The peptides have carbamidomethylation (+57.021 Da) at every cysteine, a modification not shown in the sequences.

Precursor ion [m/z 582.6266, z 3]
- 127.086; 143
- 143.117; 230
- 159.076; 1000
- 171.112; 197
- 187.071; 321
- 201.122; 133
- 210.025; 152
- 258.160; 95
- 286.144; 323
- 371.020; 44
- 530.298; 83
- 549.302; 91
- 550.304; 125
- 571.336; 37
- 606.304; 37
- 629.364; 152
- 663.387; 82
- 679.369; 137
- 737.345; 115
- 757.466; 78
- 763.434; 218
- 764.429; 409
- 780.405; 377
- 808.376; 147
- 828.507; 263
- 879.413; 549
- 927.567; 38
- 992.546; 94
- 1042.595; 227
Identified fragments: 143.117 [int VA-CO] | 159.076 [a2] | 171.112 [int VA] | 187.071 [b2] | 571.336 [y10++] | 679.369 [y12++] | 757.466 [y6] | 780.405 [y14++] | 828.507 [y7] | 927.567 [y8] | 1042.595 [y9]
ID: DASDTDVDVALNRLNK (prob. 0.90)
Chemical formula: C71H120N22O29; Theoretical neutral mass: 1744.8592 Da; Share of listed intensity explained: 49%; Bond coverage: 7 of 15; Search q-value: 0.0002; Protein's organism: Pseudomonas putida; Measured neutral mass: 1744.858 Da; Stretches of unproven order: D1-A2, S3-D4, T5-D6, L11-K16
Probable second peptide in the scan: VWAAMTAMQR [z=2] - 606.304 [y5] | 737.345 [y6] | 808.376 [y7] | 879.413 [y8]

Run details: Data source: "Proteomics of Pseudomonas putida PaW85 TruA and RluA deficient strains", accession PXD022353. Sample origin: Pseudomonas putida KT2440. Recorded for this sample: strain: PaW85 (KT2440 isogenic); material: whole cells; genotype: wild type; medium: M9 glucose + casamino acids; time: mid-log phase. Cleaved with trypsin. The instrument in this experiment was LTQ Orbitrap XL.